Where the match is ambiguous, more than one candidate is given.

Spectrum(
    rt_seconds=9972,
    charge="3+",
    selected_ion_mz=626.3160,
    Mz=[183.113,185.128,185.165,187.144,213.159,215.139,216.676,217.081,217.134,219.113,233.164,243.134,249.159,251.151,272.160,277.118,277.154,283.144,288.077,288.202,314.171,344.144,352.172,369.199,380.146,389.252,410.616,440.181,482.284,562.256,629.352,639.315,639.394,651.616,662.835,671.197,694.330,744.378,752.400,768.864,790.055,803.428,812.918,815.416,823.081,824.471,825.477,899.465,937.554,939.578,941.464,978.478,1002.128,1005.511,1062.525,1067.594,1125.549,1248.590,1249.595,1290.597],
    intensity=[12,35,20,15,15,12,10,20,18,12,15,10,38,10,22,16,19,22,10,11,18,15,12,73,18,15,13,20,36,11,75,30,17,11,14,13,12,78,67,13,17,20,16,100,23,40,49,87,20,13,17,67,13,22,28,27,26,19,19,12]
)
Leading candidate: KAFEYLFYADFIGHR (0.99)
PTMs: none; Calculated monoisotopic mass: 1875.9308 Da; Share of listed intensity explained: 54%; Bond coverage: 8 of 14; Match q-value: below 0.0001; Observed mass: 1875.926 Da; Stretches of unproven order: K1-Y5, G13-R15
Fragment annotation: b(2)-NH3 at 183.113 | int. AF at 219.113 | int. YL-CO at 249.159 | int. FE at 277.118 | int. YL at 277.154 | y(3)-NH3 at 352.172 | y(3) at 369.199 | int. FEY at 440.181 | y(4) at 482.284 | y(5) at 629.352 | b(5) at 639.315 | y(6) at 744.378 | b(6) at 752.400 | y(7) at 815.416 | b(7) at 899.465 | y(8) at 978.478 | b(8) at 1062.525 | y(9) at 1125.549 | b(10) at 1248.590 | b(10) M+1 at 1249.595

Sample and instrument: The material is from Chlorobaculum tepidum TLS. Sample details: material: whole cell lysate; time: 20 hours post incubation. Digestion was done with trypsin. Precursors were fragmented using HCD.